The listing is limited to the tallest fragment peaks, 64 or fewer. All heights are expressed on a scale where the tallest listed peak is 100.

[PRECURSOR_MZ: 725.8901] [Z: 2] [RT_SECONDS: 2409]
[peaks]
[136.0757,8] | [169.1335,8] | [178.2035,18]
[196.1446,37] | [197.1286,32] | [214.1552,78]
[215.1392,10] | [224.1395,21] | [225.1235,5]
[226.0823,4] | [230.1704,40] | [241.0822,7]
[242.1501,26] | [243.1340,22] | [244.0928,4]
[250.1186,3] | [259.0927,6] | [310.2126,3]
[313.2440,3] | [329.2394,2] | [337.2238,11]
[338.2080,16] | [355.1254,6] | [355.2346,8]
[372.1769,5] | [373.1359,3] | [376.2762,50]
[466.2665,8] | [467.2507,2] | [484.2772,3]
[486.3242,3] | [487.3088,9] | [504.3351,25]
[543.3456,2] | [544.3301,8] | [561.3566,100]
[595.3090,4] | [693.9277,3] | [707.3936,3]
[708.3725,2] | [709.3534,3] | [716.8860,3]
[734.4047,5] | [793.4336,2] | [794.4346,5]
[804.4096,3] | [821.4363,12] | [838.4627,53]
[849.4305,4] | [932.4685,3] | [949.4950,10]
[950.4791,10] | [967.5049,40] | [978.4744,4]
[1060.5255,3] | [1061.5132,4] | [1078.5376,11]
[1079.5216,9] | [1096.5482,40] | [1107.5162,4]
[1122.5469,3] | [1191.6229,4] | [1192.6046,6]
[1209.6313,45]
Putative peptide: QILEENYGQK(tmt) - confident
PTMs: a TMT 6/10/11-plex tag on K10
Monoisotopic mass: 1449.7666 Da
Mass error: -0.7 ppm
Explained intensity: 83%
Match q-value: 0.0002
Protein match: Farnesyl pyrophosphate synthase (Fdps, Q920E5)
Protein positions: 284-293
Organism: Mus musculus
Neutral mass: 1449.766 Da
Residues the ladder does not order: Q1-I2, N6-Y7
Labelled peaks: 136.0757 [Y immonium]; 214.1552 [a_2]; 215.1392 [int(LE-28)]; 224.1395 [b_2-18]; 225.1235 [b_2-17]; 226.0823 [int(EN-18)]; 230.1704 [whole tag]; 241.0822 [int(EE-18)]; 242.1501 [b_2]; 243.1340 [int(LE)]; 244.0928 [int(EN)]; 259.0927 [int(EE)]; 337.2238 [b_3-18]; 338.2080 [b_3-17]; 355.1254 [int(EEN-18)]; 355.2346 [b_3]; 372.1769 [int(LEE)]; 373.1359 [int(EEN)]; 376.2762 [y_1]; 466.2665 [b_4-18]; 467.2507 [b_4-17]; 484.2772 [b_4]; 486.3242 [y_2-18]; 487.3088 [y_2-17]; 504.3351 [y_2]; 543.3456 [y_3-18]; 544.3301 [y_3-17]; 561.3566 [y_3]; 595.3090 [b_5-18]; 707.3936 [y_4-17]; 709.3534 [b_6-18]; 716.8860 [prec-18(2+)]; 821.4363 [y_5-17]; 838.4627 [y_5]; 949.4950 [y_6-18]; 950.4791 [y_6-17]; 967.5049 [y_6]; 1078.5376 [y_7-18]; 1079.5216 [y_7-17]; 1096.5482 [y_7]; 1191.6229 [y_8-18]; 1192.6046 [y_8-17]; 1209.6313 [y_8]

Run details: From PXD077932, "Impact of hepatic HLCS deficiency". The sample is from Mus musculus. Sample conditions: run type: fraction series; material: liver; genotype: Hlcs floxed; time: 24 h fasted; tmt mix: eGFP-injected control and iCre-injected Hlcs liver knockout; fraction: 10. Enzymatic digestion was performed using trypsin. Instrument: Orbitrap Fusion Lumos (fragmentation by HCD).